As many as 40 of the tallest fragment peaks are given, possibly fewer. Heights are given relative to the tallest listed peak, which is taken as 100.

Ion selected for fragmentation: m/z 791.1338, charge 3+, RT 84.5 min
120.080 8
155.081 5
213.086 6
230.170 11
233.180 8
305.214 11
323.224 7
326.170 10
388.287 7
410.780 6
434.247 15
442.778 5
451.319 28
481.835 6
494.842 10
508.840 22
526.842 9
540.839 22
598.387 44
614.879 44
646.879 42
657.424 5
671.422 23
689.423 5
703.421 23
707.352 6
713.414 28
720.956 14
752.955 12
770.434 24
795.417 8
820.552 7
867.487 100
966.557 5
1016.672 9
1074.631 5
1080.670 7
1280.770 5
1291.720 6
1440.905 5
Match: (tmtpro)-M(ox)K(tmtpro)PVPDLVPGN(deam)FK(tmtpro)
P(correct): 98%
PTMs: a TMTpro tag on the N-terminus, oxidation on M1, a TMTpro tag on K2, deamidation on N11 and a TMTpro tag on K13; Theoretical neutral mass: 2370.3803 Da; Mass error: -0.3 ppm; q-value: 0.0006; Precursor neutral mass: 2370.380 Da; Residues whose order the peaks leave open: M1-K2, P3-V4, P5-D6
Fragment assignments: 451.32 y1 +K(tmtpro), 598.39 y2 +F, 713.41 y3 +N(deam), 770.43 y4 +G, 867.49 y5 +P, 434.25 y5²⁺, 966.56 y6 +V, 1291.72 y9 +PDL, 442.78 b2²⁺ +(tmtpro)-M(ox)K(tmtpro), 1080.67 b4 +PV, 540.84 b4²⁺, 646.88 b6²⁺ +PD, 703.42 b7²⁺ +L, 752.96 b8²⁺ +V, 820.55 b2-CH4SO, 1016.67 b4-CH4SO, 1440.91 b8-CH4SO, 155.08 PG internal, 213.09 PD internal, 326.17 PDL internal, 120.08 Imm-F, 305.21 whole tag

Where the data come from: In terms of species, the sample is from Homo sapiens. Peptides were produced with trypsin as the protease. Recorded with HCD fragmentation (instrument: Orbitrap Exploris 480).